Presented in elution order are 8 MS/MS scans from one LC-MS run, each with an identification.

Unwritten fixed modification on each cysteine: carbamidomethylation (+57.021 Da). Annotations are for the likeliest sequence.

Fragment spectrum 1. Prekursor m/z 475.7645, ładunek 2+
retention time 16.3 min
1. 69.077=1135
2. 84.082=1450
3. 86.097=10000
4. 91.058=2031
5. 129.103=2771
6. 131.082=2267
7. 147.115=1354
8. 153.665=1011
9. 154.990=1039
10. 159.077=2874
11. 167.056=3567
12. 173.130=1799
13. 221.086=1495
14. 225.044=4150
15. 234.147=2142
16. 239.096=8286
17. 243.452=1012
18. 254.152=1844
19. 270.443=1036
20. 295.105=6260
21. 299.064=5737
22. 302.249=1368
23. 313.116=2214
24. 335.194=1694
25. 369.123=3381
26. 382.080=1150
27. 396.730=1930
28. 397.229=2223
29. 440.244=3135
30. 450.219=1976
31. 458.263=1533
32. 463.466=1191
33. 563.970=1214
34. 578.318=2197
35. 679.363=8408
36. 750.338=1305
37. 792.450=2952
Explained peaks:
147.115 y1 +K
234.147 y2 +S
335.194 y3 +T
450.219 y4 +D
578.318 y5 +K
679.363 y6 +T
792.450 y7 +I
396.730 y7 2+
440.244 y8 2+ +S
159.077 b2 +AS
129.103 y1-H2O
254.152 b3-H2O
131.082 a2
458.263 ITKD internal
84.082 imm(K-NH3)
86.097 imm(L/I)
Leading candidate: ASITKDTSK
ID confidence: 99%

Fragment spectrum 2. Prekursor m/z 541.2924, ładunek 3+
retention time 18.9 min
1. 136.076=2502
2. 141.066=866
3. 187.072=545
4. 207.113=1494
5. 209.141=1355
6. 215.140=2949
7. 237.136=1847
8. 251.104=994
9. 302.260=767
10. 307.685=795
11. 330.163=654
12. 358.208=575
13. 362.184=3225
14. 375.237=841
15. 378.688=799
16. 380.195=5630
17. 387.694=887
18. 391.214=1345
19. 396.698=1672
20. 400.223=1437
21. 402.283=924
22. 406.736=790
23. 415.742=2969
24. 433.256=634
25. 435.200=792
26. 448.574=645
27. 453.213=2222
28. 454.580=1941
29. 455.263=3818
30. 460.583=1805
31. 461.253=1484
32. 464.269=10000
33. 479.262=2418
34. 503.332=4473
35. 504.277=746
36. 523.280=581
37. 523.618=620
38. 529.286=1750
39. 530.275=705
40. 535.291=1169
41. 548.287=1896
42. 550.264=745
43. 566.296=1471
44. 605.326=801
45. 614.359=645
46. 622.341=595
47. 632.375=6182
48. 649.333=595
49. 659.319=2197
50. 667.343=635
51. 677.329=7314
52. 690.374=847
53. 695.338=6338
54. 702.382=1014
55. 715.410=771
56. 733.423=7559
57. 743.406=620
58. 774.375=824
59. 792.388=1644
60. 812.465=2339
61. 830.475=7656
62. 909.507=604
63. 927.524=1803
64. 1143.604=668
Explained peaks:
402.283 y3 +VRK
503.332 y4 +T
632.375 y5 +E
733.423 y6 +T
830.475 y7 +P
415.742 y7 2+
927.524 y8 +P
464.269 y8 2+
1143.604 y10 +SE
690.374 y12 2+ +HV
460.583 y12 3+
380.195 b3 +EIH
479.262 b4 +V
566.296 b5 +S
695.338 b6 +E
792.388 b7 +P
396.698 b7 2+
614.359 y5-H2O
307.685 y5-H2O 2+
715.410 y6-H2O
358.208 y6-H2O 2+
812.465 y7-H2O
406.736 y7-H2O 2+
455.263 y8-H2O 2+
362.184 b3-H2O
461.253 b4-H2O
548.287 b5-H2O
677.329 b6-H2O
774.375 b7-H2O
387.694 b7-H2O 2+
215.140 a2
667.343 a6
535.291 prec-H2O 3+
209.141 HV-CO internal
237.136 HV internal
453.213 HVSE internal
Leading candidate: EIHVSEPPTETVRK
ID confidence: 99%

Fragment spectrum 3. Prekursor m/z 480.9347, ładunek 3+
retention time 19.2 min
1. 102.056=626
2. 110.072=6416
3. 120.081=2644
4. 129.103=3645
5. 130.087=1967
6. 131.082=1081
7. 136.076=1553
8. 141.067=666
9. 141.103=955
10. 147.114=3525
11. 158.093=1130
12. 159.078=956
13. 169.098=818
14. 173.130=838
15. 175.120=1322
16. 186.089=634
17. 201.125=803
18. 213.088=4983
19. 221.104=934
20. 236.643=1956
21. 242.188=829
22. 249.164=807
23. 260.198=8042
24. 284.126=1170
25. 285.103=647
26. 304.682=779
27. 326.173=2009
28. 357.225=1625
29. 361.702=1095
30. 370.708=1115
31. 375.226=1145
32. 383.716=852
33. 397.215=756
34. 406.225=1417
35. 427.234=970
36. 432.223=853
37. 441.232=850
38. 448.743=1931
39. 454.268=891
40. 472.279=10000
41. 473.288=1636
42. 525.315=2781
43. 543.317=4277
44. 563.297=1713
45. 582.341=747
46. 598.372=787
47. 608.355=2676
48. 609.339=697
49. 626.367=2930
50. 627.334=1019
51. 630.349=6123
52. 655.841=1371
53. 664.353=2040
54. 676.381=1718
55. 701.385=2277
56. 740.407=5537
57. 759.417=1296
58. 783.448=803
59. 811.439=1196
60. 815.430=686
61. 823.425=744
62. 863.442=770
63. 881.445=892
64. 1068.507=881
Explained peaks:
147.114 y1 +K
260.198 y2 +L
375.226 y3 +D
472.279 y4 +P
236.643 y4 2+
543.317 y5 +A
630.349 y6 +S
701.385 y7 +A
815.430 y8 +N
664.353 y13 2+
201.125 b2 +LS
357.225 b3 +R
525.315 b5 +PA
626.367 b6 +T
740.407 b7 +N
370.708 b7 2+
811.439 b8 +A
406.225 b8 2+
129.103 y1-H2O
130.087 y1-NH3
242.188 y2-H2O
454.268 y4-H2O
655.841 y13-NH3 2+
608.355 b6-H2O
609.339 b6-NH3
304.682 b6-H2O 2+
361.702 b7-H2O 2+
881.445 b9-NH3
441.232 b9-NH3 2+
173.130 a2
598.372 a6
783.448 a8
131.082 AS-CO internal
141.067 AS-H2O internal
141.103 PA-CO internal
158.093 NA-CO internal
159.078 AS internal
169.098 PA internal
186.089 NA internal
213.088 PD internal
284.126 APD internal
326.173 PDL internal
Leading candidate: LSRPATNASAPDLK
ID confidence: 99%

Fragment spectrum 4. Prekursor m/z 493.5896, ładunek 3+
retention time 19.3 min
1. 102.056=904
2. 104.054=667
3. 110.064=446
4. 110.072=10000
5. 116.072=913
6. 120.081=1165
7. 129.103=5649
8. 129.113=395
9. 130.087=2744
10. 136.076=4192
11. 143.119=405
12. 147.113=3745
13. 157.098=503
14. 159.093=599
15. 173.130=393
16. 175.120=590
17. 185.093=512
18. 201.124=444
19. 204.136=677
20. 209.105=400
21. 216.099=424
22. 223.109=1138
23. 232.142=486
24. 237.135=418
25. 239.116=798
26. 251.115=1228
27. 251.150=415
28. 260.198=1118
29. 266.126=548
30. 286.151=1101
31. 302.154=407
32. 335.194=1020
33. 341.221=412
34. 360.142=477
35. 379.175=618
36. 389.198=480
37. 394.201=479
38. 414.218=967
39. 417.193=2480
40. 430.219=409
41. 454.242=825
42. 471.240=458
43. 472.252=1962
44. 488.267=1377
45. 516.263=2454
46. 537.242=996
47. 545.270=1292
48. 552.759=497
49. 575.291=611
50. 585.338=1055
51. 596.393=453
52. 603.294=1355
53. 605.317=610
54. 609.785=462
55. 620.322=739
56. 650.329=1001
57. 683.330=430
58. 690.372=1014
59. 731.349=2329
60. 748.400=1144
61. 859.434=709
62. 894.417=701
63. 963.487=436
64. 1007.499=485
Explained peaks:
147.113 y1 +K
335.194 y3 +TS
472.252 y4 +H
585.338 y5 +L
748.400 y6 +Y
963.487 y8 +SQ
286.151 b2 +RE
417.193 b3 +M
516.263 b4 +V
603.294 b5 +S
302.154 b5 2+
731.349 b6 +Q
894.417 b7 +Y
1007.499 b8 +L
129.103 y1-H2O
130.087 y1-NH3
159.093 y3-H2O 2+
454.242 y4-H2O
859.434 y7-NH3
430.219 y7-NH3 2+
129.113 a1
389.198 a3
488.267 a4
216.099 SQ internal
239.116 HT internal
251.150 LH internal
414.218 YLH internal
102.056 imm(E)
104.054 imm(M)
110.072 imm(H)
136.076 imm(Y)
Leading candidate: REMVSQYLHTSK
ID confidence: 99%

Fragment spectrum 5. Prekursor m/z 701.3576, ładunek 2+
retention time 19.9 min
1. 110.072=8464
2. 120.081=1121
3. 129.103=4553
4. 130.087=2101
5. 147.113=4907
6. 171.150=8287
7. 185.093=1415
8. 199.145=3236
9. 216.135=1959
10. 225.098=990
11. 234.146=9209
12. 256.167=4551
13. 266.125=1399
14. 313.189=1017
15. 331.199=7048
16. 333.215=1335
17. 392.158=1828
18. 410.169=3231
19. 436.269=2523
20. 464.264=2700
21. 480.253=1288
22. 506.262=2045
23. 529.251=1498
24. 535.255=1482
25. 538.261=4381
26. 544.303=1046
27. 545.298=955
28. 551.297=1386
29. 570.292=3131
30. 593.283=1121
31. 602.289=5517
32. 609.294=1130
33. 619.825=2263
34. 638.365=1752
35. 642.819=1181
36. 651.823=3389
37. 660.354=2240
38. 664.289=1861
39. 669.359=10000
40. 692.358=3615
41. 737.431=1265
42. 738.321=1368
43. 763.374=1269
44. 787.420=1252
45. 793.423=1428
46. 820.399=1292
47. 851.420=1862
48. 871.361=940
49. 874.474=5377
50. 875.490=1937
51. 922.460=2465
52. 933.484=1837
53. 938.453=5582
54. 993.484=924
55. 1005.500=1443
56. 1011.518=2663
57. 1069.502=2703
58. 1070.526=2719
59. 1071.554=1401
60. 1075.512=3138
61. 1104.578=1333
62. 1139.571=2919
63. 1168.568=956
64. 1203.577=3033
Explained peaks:
147.113 y1 +K
234.146 y2 +S
333.215 y3 +V
480.253 y4 +M(+15.99)
609.294 y5 +E
851.420 y7 +LE
938.453 y8 +S
1075.512 y9 +H
538.261 y9 2+
1203.577 y11 +GA
602.289 y11 2+
651.823 y12 2+ +V
199.145 b2 +VV
256.167 b3 +G
464.264 b5 +AH
551.297 b6 +S
793.423 b8 +LE
922.460 b9 +E
1069.502 b10 +M(+15.99)
535.255 b10 2+
1168.568 b11 +V
129.103 y1-H2O
130.087 y1-NH3
216.135 y2-H2O
545.298 y5-CH4SO
787.420 y7-CH4SO
1011.518 y9-CH4SO
506.262 y9-CH4SO 2+
529.251 y9-H2O 2+
1139.571 y11-CH4SO
570.292 y11-CH4SO 2+
593.283 y11-H2O 2+
619.825 y12-CH4SO 2+
642.819 y12-H2O 2+
1005.500 b10-CH4SO
1104.578 b11-CH4SO
171.150 a2
436.269 a5
669.359 prec-CH4SO 2+
692.358 prec-H2O 2+
225.098 HS internal
266.125 GAH internal
110.072 imm(H)
Leading candidate: VVGAHSLEEM(+15.99)VSK
ID confidence: 99%

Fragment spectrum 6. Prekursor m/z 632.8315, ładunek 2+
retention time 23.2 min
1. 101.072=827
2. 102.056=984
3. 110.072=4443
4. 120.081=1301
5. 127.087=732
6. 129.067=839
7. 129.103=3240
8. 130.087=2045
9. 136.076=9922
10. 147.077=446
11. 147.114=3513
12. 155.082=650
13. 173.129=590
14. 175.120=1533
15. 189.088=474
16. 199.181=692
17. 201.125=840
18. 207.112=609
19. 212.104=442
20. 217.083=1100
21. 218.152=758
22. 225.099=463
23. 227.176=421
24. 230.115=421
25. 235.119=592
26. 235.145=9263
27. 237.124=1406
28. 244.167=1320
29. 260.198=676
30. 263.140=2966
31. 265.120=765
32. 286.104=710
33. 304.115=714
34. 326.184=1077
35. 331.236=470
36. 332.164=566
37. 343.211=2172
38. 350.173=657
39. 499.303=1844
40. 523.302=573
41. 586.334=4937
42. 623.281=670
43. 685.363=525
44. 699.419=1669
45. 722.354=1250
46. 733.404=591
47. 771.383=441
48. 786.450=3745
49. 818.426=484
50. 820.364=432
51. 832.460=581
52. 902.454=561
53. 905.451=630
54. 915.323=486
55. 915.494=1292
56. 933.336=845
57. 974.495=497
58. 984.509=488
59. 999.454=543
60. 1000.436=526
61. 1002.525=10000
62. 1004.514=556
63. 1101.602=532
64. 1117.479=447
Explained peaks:
175.120 y1 +R
343.211 y3 +PA
499.303 y5 +GV
586.334 y6 +S
699.419 y7 +I
786.450 y8 +S
915.494 y9 +E
1002.525 y10 +S
1101.602 y11 +V
263.140 b2 +YV
350.173 b3 +S
326.184 y3-NH3
984.509 y10-H2O
332.164 b3-H2O
235.145 a2
173.129 SI-CO internal
189.088 SE-CO internal
201.125 SI internal
217.083 SE internal
286.104 SES-H2O internal
304.115 SES internal
102.056 imm(E)
136.076 imm(Y)
Leading candidate: YVSESISGVPAR
ID confidence: 99%

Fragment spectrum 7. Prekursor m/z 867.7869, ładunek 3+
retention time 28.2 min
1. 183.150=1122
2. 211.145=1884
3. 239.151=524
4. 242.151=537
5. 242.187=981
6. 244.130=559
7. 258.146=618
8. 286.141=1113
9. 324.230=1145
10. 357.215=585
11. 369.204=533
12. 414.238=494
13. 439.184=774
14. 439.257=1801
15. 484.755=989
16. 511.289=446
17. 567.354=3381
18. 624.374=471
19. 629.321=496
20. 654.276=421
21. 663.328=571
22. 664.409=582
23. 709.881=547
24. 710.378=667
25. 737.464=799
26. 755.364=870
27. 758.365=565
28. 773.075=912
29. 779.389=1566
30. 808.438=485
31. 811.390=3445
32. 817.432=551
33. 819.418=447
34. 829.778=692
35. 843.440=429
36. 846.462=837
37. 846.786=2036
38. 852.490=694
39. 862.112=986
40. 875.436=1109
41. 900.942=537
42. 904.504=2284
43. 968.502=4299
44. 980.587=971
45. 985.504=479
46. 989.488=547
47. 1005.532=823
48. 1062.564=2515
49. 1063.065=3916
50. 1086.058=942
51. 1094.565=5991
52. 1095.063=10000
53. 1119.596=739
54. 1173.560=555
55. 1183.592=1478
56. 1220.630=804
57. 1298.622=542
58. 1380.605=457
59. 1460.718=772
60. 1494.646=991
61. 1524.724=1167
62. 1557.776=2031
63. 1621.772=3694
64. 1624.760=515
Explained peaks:
369.204 y3 +GHR
629.321 y5 +M(+15.99)L
758.365 y6 +E
968.502 y8 +PL
484.755 y8 2+
1183.592 y10 +SQ
1298.622 y11 +D
1524.724 y13 +PE
1621.772 y14 +P
811.390 y14 2+
875.436 y15 2+ +K
989.488 y17 2+ +ID
1094.565 y19 2+ +PI
286.141 b3 +DGL
414.238 b4 +K
511.289 b5 +P
624.374 b6 +I
737.464 b7 +I
852.490 b8 +D
980.587 b9 +K
709.881 b13 2+
817.432 b15 2+ +SQ
904.504 y8-CH4SO
1119.596 y10-CH4SO
1460.718 y13-CH4SO
1557.776 y14-CH4SO
779.389 y14-CH4SO 2+
843.440 y15-CH4SO 2+
1062.564 y19-CH4SO 2+
1086.058 y19-NH3 2+
258.146 a3
862.112 prec-NH3 3+
324.230 PII internal
357.215 IDK internal
439.184 PPED internal
439.257 PIID internal
567.354 PIIDK internal
654.276 PPEDSQ internal
664.409 PIIDKP internal
710.378 b13 2+ iso1
1063.065 y19-CH4SO 2+ iso1
1095.063 y19 2+ iso1
Leading candidate: DGLKPIIDKPPEDSQPLEM(+15.99)LGHR
ID confidence: 99%

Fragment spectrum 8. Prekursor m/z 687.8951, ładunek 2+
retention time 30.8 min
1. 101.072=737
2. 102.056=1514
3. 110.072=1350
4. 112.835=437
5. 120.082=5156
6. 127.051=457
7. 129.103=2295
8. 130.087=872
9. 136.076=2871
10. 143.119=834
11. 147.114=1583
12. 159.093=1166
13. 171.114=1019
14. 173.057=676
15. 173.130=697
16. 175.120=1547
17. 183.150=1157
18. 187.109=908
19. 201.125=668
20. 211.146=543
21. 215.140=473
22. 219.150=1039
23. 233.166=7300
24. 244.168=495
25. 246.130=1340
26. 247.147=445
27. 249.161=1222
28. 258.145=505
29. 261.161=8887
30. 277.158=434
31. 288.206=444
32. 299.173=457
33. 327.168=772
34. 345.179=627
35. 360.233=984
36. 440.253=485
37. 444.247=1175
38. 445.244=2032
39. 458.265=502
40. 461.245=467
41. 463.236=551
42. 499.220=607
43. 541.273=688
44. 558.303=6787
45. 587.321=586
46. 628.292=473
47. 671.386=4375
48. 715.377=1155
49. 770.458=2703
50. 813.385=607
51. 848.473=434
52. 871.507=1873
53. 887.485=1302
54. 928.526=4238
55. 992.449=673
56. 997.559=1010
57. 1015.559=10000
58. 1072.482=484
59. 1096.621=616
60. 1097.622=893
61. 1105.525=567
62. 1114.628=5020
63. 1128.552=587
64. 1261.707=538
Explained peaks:
175.120 y1 +R
461.245 y4 +SAQ
558.303 y5 +P
671.386 y6 +L
770.458 y7 +V
871.507 y8 +T
928.526 y9 +G
1015.559 y10 +S
1114.628 y11 +V
1261.707 y12 +F
261.161 b2 +IF
360.233 b3 +V
541.273 y5-NH3
1096.621 y11-H2O
587.321 b6-H2O
233.166 a2
173.130 TV-CO internal
183.150 LP-CO internal
187.109 VS internal
201.125 TV internal
211.146 LP internal
219.150 FV-CO internal
247.147 FV internal
258.145 GTV internal
345.179 VSGT internal
101.072 imm(Q)
120.082 imm(F)
Leading candidate: IFVSGTVLPSAQR
ID confidence: 99%

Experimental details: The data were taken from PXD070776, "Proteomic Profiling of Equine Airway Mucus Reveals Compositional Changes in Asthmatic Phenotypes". Organism(s): Equus caballus. The study asks how the protein composition of airway mucus changes in equine asthma. Mucus was isolated from bronchoalveolar lavage fluid of healthy horses and of horses with mild to moderate or severe asthma, mostly in technical triplicate, and quantified by label-free proteomics. Sample details: material: airway mucus from bronchoalveolar lavage fluid; extract: Alcian Blue precipitated mucus pellet, FASP tryptic digest. Digestion was done with trypsin. MS2 spectra: HCD, acquired on Q Exactive HF.